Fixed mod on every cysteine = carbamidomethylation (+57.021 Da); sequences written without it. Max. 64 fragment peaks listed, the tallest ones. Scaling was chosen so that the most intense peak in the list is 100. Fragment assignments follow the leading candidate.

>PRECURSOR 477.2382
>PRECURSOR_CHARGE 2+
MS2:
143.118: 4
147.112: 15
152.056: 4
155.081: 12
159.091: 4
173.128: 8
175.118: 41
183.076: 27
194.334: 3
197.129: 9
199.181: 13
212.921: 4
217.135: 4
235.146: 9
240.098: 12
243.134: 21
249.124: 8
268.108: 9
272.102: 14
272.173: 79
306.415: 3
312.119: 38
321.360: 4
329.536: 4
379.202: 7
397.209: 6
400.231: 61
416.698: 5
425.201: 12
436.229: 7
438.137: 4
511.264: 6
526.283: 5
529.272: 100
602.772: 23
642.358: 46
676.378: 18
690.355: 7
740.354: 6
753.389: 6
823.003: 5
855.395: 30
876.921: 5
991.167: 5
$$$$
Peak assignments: 155.081 = a2 | 175.118 = y1 | 183.076 = b2 | 243.134 = int. EL | 272.173 = y2 | 312.119 = b3 | 397.209 = a4 | 400.231 = y3 | 425.201 = b4 | 511.264 = y4-18 | 529.272 = y4 | 642.358 = y5 | 753.389 = y6-18
Peptide: [Gln->pyro-Glu]-QAELEQPR
Chance of being right: 99%
Modifications: cyclisation to pyroglutamate on the N-terminus
Molecular formula: C40H64N12O15
Calculated monoisotopic mass: 952.4614 Da
Precursor mass error: +0.5 ppm
Matched intensity: 64%
Cleavages seen: 6 of 7
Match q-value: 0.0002
Protein match: Acyl-CoA dehydrogenase family member 11 (acdh-11, Q9XWZ2)
Protein's organism: Caenorhabditis elegans
Precursor neutral mass: 952.462 Da
Order not fixed by the main ion series: Q1-A2

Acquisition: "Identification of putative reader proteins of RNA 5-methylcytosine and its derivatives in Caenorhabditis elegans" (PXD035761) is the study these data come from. The sample derives from Caenorhabditis elegans. The sample: material: whole worm lysate, RNA bait pulldown; time: gravid adult; medium: NGM plates with E. coli HB101. Protease used: trypsin. The experiment used Q Exactive as its mass spectrometer. Fragments with a clear isotope pattern were recalculated as singly charged ions.